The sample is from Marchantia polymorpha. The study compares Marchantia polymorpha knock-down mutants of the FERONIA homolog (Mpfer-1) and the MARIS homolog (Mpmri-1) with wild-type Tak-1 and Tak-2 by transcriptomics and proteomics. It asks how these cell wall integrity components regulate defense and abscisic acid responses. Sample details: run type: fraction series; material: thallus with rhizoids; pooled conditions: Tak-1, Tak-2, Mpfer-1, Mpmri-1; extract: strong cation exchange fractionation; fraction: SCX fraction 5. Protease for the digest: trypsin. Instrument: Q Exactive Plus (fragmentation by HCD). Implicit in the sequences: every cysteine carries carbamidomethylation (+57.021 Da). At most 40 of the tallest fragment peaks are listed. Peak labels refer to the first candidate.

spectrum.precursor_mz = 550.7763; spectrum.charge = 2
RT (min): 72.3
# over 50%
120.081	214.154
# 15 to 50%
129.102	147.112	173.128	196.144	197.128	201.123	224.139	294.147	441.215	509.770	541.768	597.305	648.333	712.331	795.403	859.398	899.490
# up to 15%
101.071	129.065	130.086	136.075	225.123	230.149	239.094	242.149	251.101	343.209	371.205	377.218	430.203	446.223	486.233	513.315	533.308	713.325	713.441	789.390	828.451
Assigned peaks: imm. F 120.081, a_2 214.154, y_6 712.331, y_7-CH4SO 795.403, y_7 859.398, y_6-CH4SO 648.333, parent-H2O(2+) 541.768, y_1 147.112, b_2-H2O 224.139, y_5 597.305, y_1-H2O 129.102, y_3 441.215, y_2 294.147, b_2 242.149, y_1-NH3 130.086, a_1 101.071, b_4-H2O 486.233, y_3-CH4SO 377.218, y_5-CH4SO 533.308, y_7(2+) 430.203, b_7-H2O 789.390, y_2-CH4SO 230.149, b_3-H2O 371.205, b_2-NH3 225.123
Matches:
* QIFN[+0.9840]GVFM[+15.9949]K (confident)
Mods: deamidation on N4 and oxidation on M8
Elemental formula: C51H77N11O14S
Error: +0.8 ppm
Bonds covered: 6 of 8
From protein: Ribosomal protein L30 ferredoxin-like fold domain-containing protein (AXG93_4492s1460, A0A176W789)
Position in protein: 113-121
Neutral mass: 1099.538 Da